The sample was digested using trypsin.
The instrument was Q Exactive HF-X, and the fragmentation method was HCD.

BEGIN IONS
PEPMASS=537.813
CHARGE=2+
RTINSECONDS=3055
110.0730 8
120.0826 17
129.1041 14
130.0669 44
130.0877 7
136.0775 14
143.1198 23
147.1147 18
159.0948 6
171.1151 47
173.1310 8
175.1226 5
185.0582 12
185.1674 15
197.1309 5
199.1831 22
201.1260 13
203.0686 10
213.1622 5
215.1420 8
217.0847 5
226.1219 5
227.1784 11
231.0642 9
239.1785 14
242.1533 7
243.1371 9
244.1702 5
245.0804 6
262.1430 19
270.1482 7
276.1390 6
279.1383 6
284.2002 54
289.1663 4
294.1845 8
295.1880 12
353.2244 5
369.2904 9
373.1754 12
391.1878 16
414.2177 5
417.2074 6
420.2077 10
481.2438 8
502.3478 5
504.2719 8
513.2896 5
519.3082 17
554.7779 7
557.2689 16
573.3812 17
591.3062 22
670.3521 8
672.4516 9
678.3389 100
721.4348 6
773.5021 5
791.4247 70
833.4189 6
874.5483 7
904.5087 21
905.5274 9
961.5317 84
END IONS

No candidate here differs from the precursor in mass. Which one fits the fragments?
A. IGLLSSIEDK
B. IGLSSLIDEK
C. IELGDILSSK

The peptide is IGLLSSIEDK (A). Count of matched b and y ions: 11 for A, 8 for B and 3 for C.

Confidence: near certain, 99%
Marked peaks: 678.34 = y6; 961.53 = y9; 791.42 = y7; 284.20 = b3; 171.12 = b2; 143.12 = a2; 199.18 = int LL-CO; 591.31 = y5; 904.51 = y8; 262.14 = y2; 147.11 = y1; 391.19 = y3; 129.10 = y1-H2O; 201.13 = int LS; 373.18 = y3-H2O; 227.18 = int LL; 243.14 = int IE; 504.27 = y4; 215.14 = int IE-CO; 173.13 = int LS-CO; 130.09 = y1-NH3; 245.08 = int ED; 217.08 = int ED-CO
Probably co-isolated: DDNSAFGAYLHMGGR, 3+, precursor 537.58. Ions: 175.12 = y1; 231.06 = b2; 289.17 = y3; 420.21 = y4; 557.27 = y5; 670.35 = y6; 833.42 = y7